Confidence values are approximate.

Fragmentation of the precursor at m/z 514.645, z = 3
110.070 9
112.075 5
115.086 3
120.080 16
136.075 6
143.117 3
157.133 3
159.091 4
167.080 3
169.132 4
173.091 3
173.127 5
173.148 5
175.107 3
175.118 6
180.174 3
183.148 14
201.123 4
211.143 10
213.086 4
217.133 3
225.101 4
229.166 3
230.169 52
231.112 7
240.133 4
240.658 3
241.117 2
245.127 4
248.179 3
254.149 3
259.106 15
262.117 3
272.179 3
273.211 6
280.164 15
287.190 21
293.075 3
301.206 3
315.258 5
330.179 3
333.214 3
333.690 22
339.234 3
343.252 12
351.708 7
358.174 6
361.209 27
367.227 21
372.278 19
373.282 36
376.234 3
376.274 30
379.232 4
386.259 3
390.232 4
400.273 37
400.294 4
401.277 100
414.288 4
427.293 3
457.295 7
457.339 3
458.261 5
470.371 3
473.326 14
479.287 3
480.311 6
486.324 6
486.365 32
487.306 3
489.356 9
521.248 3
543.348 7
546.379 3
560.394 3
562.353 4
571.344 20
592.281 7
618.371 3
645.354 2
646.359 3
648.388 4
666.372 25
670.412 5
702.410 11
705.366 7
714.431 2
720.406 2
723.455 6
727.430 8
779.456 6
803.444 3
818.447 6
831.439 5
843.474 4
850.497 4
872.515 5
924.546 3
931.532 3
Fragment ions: 230.169 cleaved tag; 376.274 y1; 361.209 b1; 571.344 b3; 702.410 y4; 727.430 b5; 543.348 a3; 351.708 y4(2+); 458.261 b2; 670.412 b4; 872.515 y6; 159.091 imm W; 562.353 y2; 333.214 a1
Best match: (tmt)-MPIVGLGT(-h2o)WK(tmt) [likely, 65%]; or (tmt)-MPLVGLGT(-h2o)WK(tmt) [unlikely, 20%]

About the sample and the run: enzyme=trypsin. The method of fragmentation was HCD.